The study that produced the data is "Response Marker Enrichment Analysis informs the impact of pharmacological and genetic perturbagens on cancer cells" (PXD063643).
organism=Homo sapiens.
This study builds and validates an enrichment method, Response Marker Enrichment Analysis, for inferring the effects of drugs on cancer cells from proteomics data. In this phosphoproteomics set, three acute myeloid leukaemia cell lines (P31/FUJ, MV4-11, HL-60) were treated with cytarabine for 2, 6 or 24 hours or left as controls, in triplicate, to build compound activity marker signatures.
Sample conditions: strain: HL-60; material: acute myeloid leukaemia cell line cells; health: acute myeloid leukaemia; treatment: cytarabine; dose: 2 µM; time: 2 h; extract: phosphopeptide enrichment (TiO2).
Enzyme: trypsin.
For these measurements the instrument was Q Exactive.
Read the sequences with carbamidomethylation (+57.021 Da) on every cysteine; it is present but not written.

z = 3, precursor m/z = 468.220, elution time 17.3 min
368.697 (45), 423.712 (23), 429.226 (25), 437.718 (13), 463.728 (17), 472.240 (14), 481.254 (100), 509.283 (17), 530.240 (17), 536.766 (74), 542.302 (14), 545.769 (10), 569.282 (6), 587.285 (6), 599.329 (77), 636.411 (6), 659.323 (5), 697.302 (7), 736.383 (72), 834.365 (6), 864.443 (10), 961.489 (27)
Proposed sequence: LTEPQHGLGS[Phospho]QR
Chance of being right: 0.99
Modifications: phosphorylation on S10
Formula: C55H92N19O22P
Calculated mass: 1401.6402 Da
Intensity explained: 70%
Backbone bonds with an ion: 3 of 11
Source protein: Stromal interaction molecule 1 (STIM1, Q13586)
Protein's organism: Homo sapiens
Measured neutral mass: 1401.638 Da
Order not shown by the fragments: L1-E3, P4-Q5, G7-R12
Fragment matches: 481.254 [y9-H3PO4(2+)], 599.329 [y6-H3PO4], 736.383 [y7-H3PO4], 368.697 [y7-H3PO4(2+)], 961.489 [y9-H3PO4], 429.226 [y4-H3PO4], 530.240 [y9(2+)], 542.302 [y5-H3PO4], 545.769 [y10-H3PO4(2+)], 864.443 [y8-H3PO4], 697.302 [y6], 834.365 [y7], 569.282 [b5]